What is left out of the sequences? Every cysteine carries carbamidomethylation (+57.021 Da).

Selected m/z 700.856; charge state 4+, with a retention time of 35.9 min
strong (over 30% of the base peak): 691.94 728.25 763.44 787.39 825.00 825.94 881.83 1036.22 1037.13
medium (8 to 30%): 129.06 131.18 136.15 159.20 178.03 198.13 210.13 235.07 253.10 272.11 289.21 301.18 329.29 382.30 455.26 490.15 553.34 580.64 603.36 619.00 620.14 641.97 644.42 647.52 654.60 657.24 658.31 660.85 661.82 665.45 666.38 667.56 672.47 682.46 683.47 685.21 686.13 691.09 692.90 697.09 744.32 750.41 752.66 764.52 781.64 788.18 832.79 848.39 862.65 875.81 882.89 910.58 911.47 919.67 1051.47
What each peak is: a2 at 131.18, imm. Y at 136.15, b2 at 159.20, b3-H2O at 198.13, y3-H2O or a4 at 301.18, b4 at 329.29, y7^2 at 382.30, y6 at 666.38, b14^2 at 744.32, y7 at 763.44, y7+i at 764.52, y20^3 at 787.39, y21^3 at 825.00, y22^3 at 862.65, y23^3 at 881.83, y18^2 at 1036.22, y9 or b10 at 1051.47
Leading candidate: ASGLLCQPHSHSLVYVCKPTFVGSR, probability 0.99
Calculated mass: 2799.3949 Da | Share of listed intensity explained: 40% | Backbone bonds with an ion: 8 of 24 | Protein: Dickkopf-related protein 3 (DKK3, Q9UBP4) | Position in protein: 268-292 | Neutral mass: 2799.395 Da

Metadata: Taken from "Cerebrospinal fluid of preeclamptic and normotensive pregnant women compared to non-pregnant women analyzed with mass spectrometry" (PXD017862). The sample is from Homo sapiens. Sample details: material: cerebrospinal fluid; clinical group: non-pregnant. Protease for the digest: trypsin. Spectra were recorded on Orbitrap Fusion Lumos using HCD fragmentation. Fragment masses are of low resolution, good to about 0.5 m/z.